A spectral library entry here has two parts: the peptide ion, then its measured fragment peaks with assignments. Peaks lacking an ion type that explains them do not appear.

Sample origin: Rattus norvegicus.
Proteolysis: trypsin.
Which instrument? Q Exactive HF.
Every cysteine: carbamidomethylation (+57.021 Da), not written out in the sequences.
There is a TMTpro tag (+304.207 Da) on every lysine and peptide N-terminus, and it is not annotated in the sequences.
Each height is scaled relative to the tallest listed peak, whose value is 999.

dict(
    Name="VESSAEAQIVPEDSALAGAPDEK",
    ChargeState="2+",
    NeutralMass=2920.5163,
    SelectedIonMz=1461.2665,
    moz=[792.441, 1318.716, 1106.563, 1219.648, 920.499, 1603.812, 907.468, 978.505, 991.537, 580.362, 863.478, 404.282, 778.426, 451.319, 533.325, 1262.690, 2921.521, 707.389, 620.357, 1078.569, 1175.658, 1702.880, 305.214, 1300.699, 1191.653, 879.473, 376.287, 1377.717, 1201.631, 1585.801, 1088.553, 1290.721, 613.282],
    rel=[999, 621, 616, 567, 374, 361, 348, 312, 260, 207, 150, 146, 139, 133, 122, 114, 106, 104, 79, 76, 66, 65, 52, 51, 46, 41, 40, 37, 37, 33, 32, 31, 27],
    ion=["y4", "b10", "b8", "b9", "y6", "y13", "b6", "b7", "y7", "y2", "y5", "b1", "b5", "y1", "b2", "y10", "prec", "b4", "b3", "a8", "y9", "y14", "cleaved tag", "b10-18", "a9", "a6", "a1", "y11", "b9-18", "y13-18", "b8-18", "a10", "int PEDSAL"]
)
Confidence: firm, 99%

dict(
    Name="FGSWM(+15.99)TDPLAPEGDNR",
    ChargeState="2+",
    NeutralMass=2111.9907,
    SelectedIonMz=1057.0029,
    moz=[968.480, 1081.528, 289.162, 2112.989, 687.306, 1145.526, 754.421, 452.283, 461.210, 782.416, 758.343, 596.337, 1083.507, 424.288, 1362.701, 1597.726, 670.279, 951.455, 1291.664, 305.214, 175.119, 1267.592, 509.304, 1184.553, 865.453, 1453.669, 1426.700, 272.136, 1355.662],
    rel=[999, 278, 203, 174, 154, 123, 92, 84, 66, 60, 58, 56, 54, 48, 47, 46, 39, 39, 36, 36, 35, 33, 33, 31, 27, 25, 25, 24, 22],
    ion=["y9", "b7-64", "y2", "prec", "y6", "b7", "a4", "b1", "y4", "b4", "y7", "b3", "y10", "a1", "b10-64", "y15-64", "y6-17", "y9-17", "b9-64", "cleaved tag", "y1", "y12-64", "b2", "y11", "b5-64", "y13-64", "b10", "y2-17", "b9"]
)
Confidence: firm, 99%

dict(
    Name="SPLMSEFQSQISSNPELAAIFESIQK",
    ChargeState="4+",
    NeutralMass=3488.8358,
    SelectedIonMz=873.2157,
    moz=[949.498, 579.379, 120.081, 733.424, 451.320, 1096.567, 1055.607, 602.383, 779.495, 931.487, 1552.800, 802.445, 1311.658, 1224.625, 908.537, 692.463, 392.247, 562.352, 820.457, 276.134, 1168.691, 1293.645, 1239.728, 340.187, 1439.717, 227.103, 482.261, 1310.767, 216.098, 1421.705],
    rel=[999, 836, 628, 619, 610, 548, 474, 406, 377, 338, 291, 277, 277, 267, 235, 221, 214, 205, 199, 174, 158, 149, 138, 137, 131, 128, 123, 115, 111, 97],
    ion=["b6", "y2", "immonium F", "b4", "y1", "b7", "y6", "b3", "y4", "b6-18", "b11", "b5-18", "b9", "b8", "y5", "y3", "b1", "y2-17", "b5", "int FQ", "y7", "b9-18", "y8", "int PEL", "b10", "int PE", "int PELAA", "y9", "int QS", "b10-18"]
)
Confidence: firm, 99%